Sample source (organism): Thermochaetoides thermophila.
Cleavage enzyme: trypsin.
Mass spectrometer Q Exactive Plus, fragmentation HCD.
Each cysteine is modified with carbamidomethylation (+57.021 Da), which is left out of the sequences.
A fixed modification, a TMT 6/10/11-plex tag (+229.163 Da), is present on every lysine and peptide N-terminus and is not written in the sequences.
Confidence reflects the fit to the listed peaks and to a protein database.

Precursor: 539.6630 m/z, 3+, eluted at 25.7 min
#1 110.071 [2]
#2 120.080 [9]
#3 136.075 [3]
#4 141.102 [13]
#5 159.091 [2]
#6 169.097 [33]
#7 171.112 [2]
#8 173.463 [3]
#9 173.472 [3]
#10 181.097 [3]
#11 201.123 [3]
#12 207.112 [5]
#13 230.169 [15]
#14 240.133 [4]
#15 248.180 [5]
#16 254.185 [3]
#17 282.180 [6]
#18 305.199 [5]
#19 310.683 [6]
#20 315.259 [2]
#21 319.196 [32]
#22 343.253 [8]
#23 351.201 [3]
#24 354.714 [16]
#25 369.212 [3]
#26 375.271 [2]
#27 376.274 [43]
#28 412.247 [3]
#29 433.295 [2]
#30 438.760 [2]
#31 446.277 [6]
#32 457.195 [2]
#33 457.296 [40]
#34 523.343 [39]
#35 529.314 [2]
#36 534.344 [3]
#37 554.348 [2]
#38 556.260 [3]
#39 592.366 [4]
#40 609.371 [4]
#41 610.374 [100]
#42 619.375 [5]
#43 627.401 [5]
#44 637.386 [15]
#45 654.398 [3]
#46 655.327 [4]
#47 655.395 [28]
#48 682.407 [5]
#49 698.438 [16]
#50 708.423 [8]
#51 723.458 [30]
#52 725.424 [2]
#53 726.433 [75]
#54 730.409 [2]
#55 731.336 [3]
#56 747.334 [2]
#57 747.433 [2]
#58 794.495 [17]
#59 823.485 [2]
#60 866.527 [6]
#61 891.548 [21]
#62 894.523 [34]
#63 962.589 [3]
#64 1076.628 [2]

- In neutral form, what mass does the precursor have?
  That works out to 1615.967 Da: (m/z − 1.00728) × 3.

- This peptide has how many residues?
  Number of residues: 11.

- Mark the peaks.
  immonium F: 120.080
AP-CO internal: 141.102
AP internal: 169.097
IS internal: 201.123
intact tag: 230.169
APA internal: 240.133
PAI internal: 282.180
a1: 315.259
b1: 343.253
PAIS internal: 369.212
y1: 376.274
y6^2+: 446.277
b2: 457.296
y2: 523.343
b3: 554.348
y3-H2O: 592.366
y3: 610.374
a4: 627.401
b4-H2O: 637.386
b4: 655.395
a5: 698.438
b5-H2O: 708.423
y4: 723.458
b5: 726.433
y5: 794.495
b6: 823.485
a7: 866.527
y6: 891.548
b7: 894.523
y7: 962.589
b9-H2O: 1076.628

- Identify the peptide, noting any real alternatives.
  LNPTAPAISFK
Match probability: 99%

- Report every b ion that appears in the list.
  b1, b2, b3, b4, b5, b6 and b7.

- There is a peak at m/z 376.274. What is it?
  The identity of the m/z 376.274 peak is y1: the last residue (K), charge 1+.